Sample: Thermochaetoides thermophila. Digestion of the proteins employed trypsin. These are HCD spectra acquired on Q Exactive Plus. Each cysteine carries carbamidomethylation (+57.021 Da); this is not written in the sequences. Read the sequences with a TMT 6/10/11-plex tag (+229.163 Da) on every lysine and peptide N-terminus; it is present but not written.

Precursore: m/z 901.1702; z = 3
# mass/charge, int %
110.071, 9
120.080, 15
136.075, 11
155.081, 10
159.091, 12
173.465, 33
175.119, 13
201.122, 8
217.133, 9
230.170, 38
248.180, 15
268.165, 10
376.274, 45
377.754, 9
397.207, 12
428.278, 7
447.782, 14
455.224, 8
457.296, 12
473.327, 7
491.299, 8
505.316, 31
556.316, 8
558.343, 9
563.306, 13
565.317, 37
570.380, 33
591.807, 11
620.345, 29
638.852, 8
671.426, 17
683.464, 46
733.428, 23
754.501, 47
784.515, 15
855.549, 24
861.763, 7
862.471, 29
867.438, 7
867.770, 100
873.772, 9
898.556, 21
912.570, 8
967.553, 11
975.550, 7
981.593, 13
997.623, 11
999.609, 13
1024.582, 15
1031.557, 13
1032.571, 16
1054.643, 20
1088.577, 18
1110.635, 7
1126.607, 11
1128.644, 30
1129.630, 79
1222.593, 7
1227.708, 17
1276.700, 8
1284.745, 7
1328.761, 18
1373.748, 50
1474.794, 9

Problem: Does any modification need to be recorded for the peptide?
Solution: No reportable modification.

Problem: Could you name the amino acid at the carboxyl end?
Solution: K, that is, lysine.

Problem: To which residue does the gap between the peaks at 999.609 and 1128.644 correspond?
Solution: A difference of 129.035 is observed; it matches glutamate (E), residue mass 129.043.

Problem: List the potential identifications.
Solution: NILIATGSEVTPFPGLEIDEK
Estimated probability: 99%

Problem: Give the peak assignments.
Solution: 376.27 -> y1; 505.32 -> y2; 620.35 -> y3; 733.43 -> y4; 862.47 -> y5; 975.55 -> y6; 1032.57 -> y7; 1129.63 -> y8; 565.32 -> y8++; 1276.70 -> y9; 638.85 -> y9++; 1373.75 -> y10; 1474.79 -> y11; 457.30 -> b2; 570.38 -> b3; 683.46 -> b4; 754.50 -> b5; 855.55 -> b6; 912.57 -> b7; 999.61 -> b8; 1128.64 -> b9; 1227.71 -> b10; 1328.76 -> b11; 556.32 -> y8-H2O++; 981.59 -> b8-H2O; 1110.64 -> b9-H2O; 155.08 -> int. PG; 201.12 -> int. VT; 268.17 -> int. PGL; 397.21 -> int. PGLE; 120.08 -> imm(F); 230.17 -> whole tag

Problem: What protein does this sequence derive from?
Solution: Dihydrolipoamide dehydrogenase (CTHT_0048590, G0SB20, Chaetomium thermophilum), residues 175 to 195.

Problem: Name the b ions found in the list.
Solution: b2, b3, b4, b5, b6, b7, b8, b9, b10 and b11.

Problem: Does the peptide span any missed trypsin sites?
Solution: The peptide contains none.